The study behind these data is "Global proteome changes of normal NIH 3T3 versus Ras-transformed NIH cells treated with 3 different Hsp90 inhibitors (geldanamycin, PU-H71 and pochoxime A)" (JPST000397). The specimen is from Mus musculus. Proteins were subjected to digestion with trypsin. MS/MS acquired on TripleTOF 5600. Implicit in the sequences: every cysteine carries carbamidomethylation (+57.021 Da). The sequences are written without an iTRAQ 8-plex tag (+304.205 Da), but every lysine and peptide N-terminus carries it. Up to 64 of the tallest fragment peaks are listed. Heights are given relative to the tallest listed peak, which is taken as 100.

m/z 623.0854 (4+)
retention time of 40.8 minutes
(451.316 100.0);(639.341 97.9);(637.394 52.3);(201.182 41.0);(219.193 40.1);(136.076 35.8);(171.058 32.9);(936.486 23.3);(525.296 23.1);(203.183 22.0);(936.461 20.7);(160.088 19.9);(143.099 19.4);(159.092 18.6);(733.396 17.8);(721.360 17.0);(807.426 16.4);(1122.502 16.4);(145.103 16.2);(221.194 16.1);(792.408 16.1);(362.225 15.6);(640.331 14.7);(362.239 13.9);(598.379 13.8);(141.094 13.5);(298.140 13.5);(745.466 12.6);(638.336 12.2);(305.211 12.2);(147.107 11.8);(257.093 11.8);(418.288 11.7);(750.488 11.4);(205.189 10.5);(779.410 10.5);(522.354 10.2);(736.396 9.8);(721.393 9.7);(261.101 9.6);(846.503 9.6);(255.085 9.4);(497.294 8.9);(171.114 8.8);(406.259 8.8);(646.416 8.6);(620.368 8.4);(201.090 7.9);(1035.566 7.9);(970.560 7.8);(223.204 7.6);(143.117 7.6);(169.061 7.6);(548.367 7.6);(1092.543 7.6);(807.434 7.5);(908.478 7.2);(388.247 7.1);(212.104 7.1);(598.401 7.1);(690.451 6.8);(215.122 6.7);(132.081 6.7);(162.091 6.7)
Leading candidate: GYNPAEVGLEGQGYLWK
Conf.: 99%
Runners-up: nothing close
Modifications: only the fixed ones
Theoretical neutral mass: 2488.3212 Da
Mass error: -3.5 ppm
Share of listed intensity explained: 42%
Backbone bonds with an ion: 11 of 16
From protein: Translation initiation factor eIF2B subunit epsilon (Eif2b5, Q8CHW4)
Protein positions: 478-494
Observed mass: 2488.312 Da
Annotation:
imm. Y 136.08
imm. W 159.09
int. PAE 298.14
whole tag 305.21
b1 362.24
y1 451.32
a2 497.29
b2 525.30
y2-NH3 620.37
y2 637.39
b3 639.34
b4 736.40
y3 750.49
b5 807.43
a6 908.48
b6 936.46
y5 970.56
b8 1092.54